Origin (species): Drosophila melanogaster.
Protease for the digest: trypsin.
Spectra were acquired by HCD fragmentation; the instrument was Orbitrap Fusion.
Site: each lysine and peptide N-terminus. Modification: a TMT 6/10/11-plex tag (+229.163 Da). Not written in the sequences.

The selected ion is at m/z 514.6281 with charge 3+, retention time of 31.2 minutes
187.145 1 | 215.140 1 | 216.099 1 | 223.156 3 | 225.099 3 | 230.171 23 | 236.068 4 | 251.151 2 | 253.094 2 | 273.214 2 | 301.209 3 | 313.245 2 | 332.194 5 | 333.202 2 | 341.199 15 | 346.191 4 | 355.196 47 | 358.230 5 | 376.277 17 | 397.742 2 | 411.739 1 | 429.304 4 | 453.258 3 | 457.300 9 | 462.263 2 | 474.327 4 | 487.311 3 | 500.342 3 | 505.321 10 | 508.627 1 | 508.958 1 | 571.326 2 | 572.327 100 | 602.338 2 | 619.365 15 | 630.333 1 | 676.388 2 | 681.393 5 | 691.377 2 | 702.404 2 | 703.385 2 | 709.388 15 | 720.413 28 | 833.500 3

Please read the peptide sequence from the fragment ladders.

The uncharged mass of the precursor at m/z 514.6281 (3+) is 1540.862 Da.

The y series is read from the C-terminus and starts from water plus a proton (19.018):
y1 376.277: +357.259 = K(+229.16)
y2 505.321: +129.044 = E
y3 619.365: +114.044 = N
y4 720.413: +101.048 = T
y5 833.500: +113.087 = L/I
Step from the final y ion to the whole peptide (MH+): 708.37 = a stretch that the mass alone does not identify

The b series is read from the N-terminus and starts from a proton (1.007):
b1 301.209: +300.202 = A with the terminal +229.16
b2 358.230: +57.021 = G
b3 457.300: +99.070 = V
b4 572.327: +115.027 = D
b5 709.388: +137.061 = H

The peptide AGVDHITNEK is the match, with a theoretical mass of 1540.862 Da. The mass differences alone cannot distinguish L from I.

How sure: confident, 99%
Ion assignments:
187.145: internal IT-CO
215.140: internal IT
216.099: internal TN
223.156: internal HI-CO
225.099: internal DH-CO
230.171: whole tag
251.151: internal HI
253.094: internal DH
273.214: a1
301.209: b1
346.191: b5-H2O++
355.196: b5++
358.230: b2
376.277: y1
411.739: b6++
429.304: a3
453.258: b7-H2O++
457.300: b3
462.263: b7++
487.311: y2-H2O
505.321: y2
508.627: p-H2O+++
508.958: p-NH3+++
572.327: b4
602.338: y3-NH3
619.365: y3
681.393: a5
691.377: b5-H2O
702.404: y4-H2O
703.385: y4-NH3
709.388: b5
720.413: y4
833.500: y5